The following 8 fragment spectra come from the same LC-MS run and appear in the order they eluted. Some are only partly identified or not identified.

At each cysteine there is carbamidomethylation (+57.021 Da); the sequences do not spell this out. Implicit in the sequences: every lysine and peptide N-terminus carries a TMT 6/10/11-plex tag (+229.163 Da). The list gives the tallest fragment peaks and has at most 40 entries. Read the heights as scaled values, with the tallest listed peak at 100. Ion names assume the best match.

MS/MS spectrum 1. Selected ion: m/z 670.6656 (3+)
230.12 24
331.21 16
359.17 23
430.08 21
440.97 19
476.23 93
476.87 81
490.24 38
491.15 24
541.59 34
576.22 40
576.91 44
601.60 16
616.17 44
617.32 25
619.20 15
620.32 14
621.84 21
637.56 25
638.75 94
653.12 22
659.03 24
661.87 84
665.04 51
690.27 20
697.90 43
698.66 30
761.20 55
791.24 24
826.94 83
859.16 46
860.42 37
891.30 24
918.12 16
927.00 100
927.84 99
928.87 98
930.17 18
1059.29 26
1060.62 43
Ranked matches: unknown

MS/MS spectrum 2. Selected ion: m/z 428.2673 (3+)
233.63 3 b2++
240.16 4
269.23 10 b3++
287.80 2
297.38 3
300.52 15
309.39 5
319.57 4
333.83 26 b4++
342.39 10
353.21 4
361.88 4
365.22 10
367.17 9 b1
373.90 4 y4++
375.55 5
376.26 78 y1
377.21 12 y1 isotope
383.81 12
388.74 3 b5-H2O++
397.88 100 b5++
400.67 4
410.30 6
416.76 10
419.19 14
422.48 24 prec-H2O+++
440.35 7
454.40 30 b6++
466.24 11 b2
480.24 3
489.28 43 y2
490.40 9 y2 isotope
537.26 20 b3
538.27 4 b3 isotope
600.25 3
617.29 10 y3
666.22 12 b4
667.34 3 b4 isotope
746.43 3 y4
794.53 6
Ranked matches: {"HVAEQLK": 0.99}
Modified residues: only the fixed ones | Monoisotopic mass: 1281.7811 Da | Mass error: -0.8 ppm | Matched intensity: 76% | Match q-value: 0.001 | Source protein: Adenylate cyclase type 9 (ADCY9, O60503)

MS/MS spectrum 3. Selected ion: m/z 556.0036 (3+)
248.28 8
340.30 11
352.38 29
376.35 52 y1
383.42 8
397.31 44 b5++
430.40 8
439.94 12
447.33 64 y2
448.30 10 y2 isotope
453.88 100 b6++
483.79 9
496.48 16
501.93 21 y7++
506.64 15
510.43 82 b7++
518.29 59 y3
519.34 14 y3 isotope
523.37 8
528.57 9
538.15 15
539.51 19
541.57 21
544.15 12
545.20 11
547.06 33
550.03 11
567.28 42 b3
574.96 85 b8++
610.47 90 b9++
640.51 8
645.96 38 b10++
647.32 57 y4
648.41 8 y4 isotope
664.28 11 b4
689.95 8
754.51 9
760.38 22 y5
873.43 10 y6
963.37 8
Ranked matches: {"SLHPELLEAAK": 0.99}
Modified residues: only the fixed ones | Monoisotopic mass: 1664.9867 Da | Mass error: +1.4 ppm | Matched intensity: 74% | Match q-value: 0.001 | Source protein: Rho GTPase-activating protein 5 (ARHGAP5, Q13017)

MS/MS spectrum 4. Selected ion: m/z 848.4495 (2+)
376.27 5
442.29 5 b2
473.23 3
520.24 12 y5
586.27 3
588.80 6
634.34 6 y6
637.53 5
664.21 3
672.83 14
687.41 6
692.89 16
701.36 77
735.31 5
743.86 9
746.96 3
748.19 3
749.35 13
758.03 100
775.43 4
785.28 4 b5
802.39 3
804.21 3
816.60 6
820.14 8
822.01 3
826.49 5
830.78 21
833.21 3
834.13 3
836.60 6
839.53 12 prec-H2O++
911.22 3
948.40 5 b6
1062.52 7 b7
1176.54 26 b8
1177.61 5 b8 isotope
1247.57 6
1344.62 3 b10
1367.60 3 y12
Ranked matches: {"VITNQYNNPAGLY": 0.99}
Modified residues: only the fixed ones | Monoisotopic mass: 1694.8831 Da | Mass error: +0.8 ppm | Matched intensity: 20% | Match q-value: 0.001 | Source protein: PDZ and LIM domain protein 1 (PDLIM1, O00151)

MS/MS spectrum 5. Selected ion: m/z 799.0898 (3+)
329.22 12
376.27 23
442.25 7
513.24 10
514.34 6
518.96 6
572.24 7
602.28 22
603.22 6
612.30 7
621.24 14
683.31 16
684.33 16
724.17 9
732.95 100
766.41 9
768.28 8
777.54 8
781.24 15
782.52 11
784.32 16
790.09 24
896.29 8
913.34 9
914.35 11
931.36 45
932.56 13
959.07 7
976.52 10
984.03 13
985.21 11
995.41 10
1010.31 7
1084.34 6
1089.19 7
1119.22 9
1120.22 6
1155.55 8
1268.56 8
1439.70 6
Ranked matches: unassigned

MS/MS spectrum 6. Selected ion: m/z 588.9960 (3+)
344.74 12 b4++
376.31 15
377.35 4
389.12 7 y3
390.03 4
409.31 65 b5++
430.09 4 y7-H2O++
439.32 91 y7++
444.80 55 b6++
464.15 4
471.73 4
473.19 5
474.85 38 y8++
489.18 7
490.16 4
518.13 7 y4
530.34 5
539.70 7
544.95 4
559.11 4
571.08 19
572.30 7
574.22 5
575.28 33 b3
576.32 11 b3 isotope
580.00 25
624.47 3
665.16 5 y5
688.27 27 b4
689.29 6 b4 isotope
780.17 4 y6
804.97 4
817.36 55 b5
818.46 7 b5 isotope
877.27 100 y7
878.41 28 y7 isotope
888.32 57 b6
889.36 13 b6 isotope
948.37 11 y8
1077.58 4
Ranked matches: {"VVFIEAPDFETLR": 0.99}
Modified residues: only the fixed ones | Monoisotopic mass: 1763.9661 Da | Mass error: +0.1 ppm | Matched intensity: 83% | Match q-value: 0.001 | Source protein: MAGUK p55 subfamily member 2 (MPP2, Q14168)

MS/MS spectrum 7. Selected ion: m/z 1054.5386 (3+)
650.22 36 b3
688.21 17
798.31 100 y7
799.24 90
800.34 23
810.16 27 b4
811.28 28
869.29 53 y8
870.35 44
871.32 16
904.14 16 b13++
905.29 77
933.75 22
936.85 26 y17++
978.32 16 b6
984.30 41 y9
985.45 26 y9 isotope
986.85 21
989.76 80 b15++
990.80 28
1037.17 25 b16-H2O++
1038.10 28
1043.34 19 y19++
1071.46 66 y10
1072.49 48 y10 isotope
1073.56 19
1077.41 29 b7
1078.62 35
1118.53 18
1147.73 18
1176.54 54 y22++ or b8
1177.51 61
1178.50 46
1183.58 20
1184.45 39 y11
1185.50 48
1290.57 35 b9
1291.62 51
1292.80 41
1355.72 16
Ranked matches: {"CFICPAVVNPEQYGIISDAPINEVAR": 0.90}
Modified residues: only the fixed ones | Monoisotopic mass: 3160.5888 Da | Mass error: +1.6 ppm | Matched intensity: 49% | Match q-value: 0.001 | Source protein: GTPase-activating protein and VPS9 domain-containing protein 1 (GAPVD1, Q14C86)

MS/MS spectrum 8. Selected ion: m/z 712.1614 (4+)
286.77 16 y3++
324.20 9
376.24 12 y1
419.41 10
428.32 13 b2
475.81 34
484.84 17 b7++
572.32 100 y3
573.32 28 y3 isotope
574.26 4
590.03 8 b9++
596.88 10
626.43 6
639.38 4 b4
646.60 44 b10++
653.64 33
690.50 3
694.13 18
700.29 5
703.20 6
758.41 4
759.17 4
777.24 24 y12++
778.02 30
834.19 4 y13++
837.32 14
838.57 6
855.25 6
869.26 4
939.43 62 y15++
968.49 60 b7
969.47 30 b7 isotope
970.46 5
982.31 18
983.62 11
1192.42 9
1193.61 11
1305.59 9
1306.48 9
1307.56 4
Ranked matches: {"VVPNESIPIIPIPDDMEAIPVK selected as M+1": 0.90}
Modified residues: only the fixed ones | Monoisotopic mass: 2843.6124 Da | Matched intensity: 60% | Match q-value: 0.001 | Source protein: Receptor-type tyrosine-protein phosphatase gamma (PTPRG, P23470)

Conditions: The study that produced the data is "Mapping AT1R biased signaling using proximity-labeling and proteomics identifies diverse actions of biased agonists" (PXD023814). Source organism: Homo sapiens. Experimental condition: material: cells (streptavidin-enriched proximity-labeled proteins); genotype: doxycycline-inducible AT1R-APEX overexpression; extract: biotin-streptavidin enrichment; method: TMT multiplexed labeling, Orbitrap. Peptides were produced with trypsin as the protease. Fragmentation technique: CID. Fragment m/z values are accurate only to about 0.5.